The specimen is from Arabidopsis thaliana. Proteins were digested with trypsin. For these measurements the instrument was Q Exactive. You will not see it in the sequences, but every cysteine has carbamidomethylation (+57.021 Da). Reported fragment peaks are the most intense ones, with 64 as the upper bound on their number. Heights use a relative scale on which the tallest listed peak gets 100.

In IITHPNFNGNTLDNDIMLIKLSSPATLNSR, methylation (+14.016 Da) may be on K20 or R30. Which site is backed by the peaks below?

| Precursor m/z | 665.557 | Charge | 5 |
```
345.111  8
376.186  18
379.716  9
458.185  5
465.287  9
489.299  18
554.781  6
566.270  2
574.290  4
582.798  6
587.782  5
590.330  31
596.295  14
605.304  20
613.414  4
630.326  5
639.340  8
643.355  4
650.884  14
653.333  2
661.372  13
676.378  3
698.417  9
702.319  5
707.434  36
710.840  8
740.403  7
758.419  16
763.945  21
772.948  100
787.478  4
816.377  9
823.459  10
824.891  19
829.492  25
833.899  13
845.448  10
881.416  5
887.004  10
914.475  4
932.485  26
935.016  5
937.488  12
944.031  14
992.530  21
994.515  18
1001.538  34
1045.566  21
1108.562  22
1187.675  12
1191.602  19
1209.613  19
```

ion(s): y5 at 590.330, y9 at 932.485 and y10 at 1045.566 | fits: K20 | does not fit: R30. The modification is located at K20, i.e. IITHPNFNGNTLDNDIMLIK(me)LSSPATLNSR.

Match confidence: 0.90
Fragment matches: 590.330 is y5 | 661.372 is y6 | 758.419 is y7 | 379.716 is y7^2+ | 845.448 is y8 | 932.485 is y9 | 1045.566 is y10 | 1187.675 is y11 | 650.884 is y12^2+ | 707.434 is y13^2+ | 772.948 is y14^2+ | 829.492 is y15^2+ | 887.004 is y16^2+ | 944.031 is y17^2+ | 1001.538 is y18^2+ | 465.287 is b4 | 676.378 is b6 | 823.459 is b7 | 937.488 is b8 | 994.515 is b9 | 1108.562 is b10 | 554.781 is b10^2+ | 1209.613 is b11 | 605.304 is b11^2+ | 833.899 is b15^2+ | 643.355 is y6-H2O | 740.403 is y7-H2O | 914.475 is y9-H2O | 698.417 is y13-H2O^2+ | 763.945 is y14-H2O^2+ | 935.016 is y17-H2O^2+ | 992.530 is y18-H2O^2+ | 1191.602 is b11-H2O | 596.295 is b11-H2O^2+ | 653.333 is b12-NH3^2+ | 710.840 is b13-NH3^2+ | 824.891 is b15-H2O^2+